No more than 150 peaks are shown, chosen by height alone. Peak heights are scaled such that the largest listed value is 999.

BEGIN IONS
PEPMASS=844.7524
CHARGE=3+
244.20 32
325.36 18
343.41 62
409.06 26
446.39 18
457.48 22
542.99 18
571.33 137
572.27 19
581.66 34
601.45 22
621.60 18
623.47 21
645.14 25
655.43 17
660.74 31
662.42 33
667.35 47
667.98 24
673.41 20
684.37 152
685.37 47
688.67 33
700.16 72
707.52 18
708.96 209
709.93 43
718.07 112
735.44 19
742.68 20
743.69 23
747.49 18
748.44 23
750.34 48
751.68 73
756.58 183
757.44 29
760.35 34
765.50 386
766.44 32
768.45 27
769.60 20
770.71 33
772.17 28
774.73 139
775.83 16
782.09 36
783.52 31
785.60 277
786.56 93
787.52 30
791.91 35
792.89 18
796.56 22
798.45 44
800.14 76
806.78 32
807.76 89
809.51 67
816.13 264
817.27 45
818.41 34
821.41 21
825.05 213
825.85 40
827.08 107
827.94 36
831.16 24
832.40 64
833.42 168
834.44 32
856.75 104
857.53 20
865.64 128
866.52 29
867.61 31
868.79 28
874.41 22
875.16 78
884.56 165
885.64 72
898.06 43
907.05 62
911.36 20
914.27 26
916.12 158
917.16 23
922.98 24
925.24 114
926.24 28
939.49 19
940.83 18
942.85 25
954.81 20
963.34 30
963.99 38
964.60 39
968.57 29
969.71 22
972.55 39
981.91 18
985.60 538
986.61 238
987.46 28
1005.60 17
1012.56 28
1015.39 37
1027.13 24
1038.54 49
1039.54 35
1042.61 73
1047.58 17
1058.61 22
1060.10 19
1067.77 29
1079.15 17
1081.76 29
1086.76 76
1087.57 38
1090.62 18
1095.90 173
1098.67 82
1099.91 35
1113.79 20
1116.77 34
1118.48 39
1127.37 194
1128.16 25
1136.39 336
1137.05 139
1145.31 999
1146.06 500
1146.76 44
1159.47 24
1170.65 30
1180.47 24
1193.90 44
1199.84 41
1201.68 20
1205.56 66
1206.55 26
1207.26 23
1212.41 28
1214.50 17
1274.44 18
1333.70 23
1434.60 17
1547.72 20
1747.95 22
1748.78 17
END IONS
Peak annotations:
1145.31 → b22^2
985.60 → y9
765.50 → b15-H2O^2
1136.39 → b22-H2O^2
785.60 → y7
816.13 → b16-H2O^2
986.61 → y9 13C
825.05 → b16^2
708.96 → b14-H2O^2
1095.90 → b21^2
833.42 → a9
884.56 → y8
916.12 → b18-H2O^2
684.37 → y6
774.73 → b15^2
571.33 → y5
865.64 → b17-H2O^2
925.24 → b18^2
718.07 → b14^2
786.56 → y7 13C
1098.67 → y10
885.64 → y8 13C
1205.56 → b12
1038.54 → b20^2
685.37 → y6 13C
1199.84 → y11
244.20 → y2
968.57 → y9-NH3
768.45 → y7-NH3
1206.55 → b12 13C
1333.70 → b13
969.71 → y9-NH3 13C
874.41 → b17^2
1747.95 → b17
1547.72 → b15
572.27 → y5 13C
1748.78 → b17 13C
1434.60 → b14
Proposed sequence: ATTGDGDDKNTEQTITVTINNVPK
Chance of being right: 99%
PTMs: none; Molecular formula: C104H174N30O43; Calculated mass: 2531.2351 Da; Mass error: +0.1 ppm; Backbone bonds with an ion: 11 of 23; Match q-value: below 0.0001; Precursor neutral mass: 2531.235 Da; Residues whose order the peaks leave open: A1-E12, P23-K24

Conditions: The study's record names Bathymodiolus thermophilus and Bathymodiolus azoricus. The enzyme used for digestion was trypsin. The fragment scans are low resolution (about ±0.5 m/z).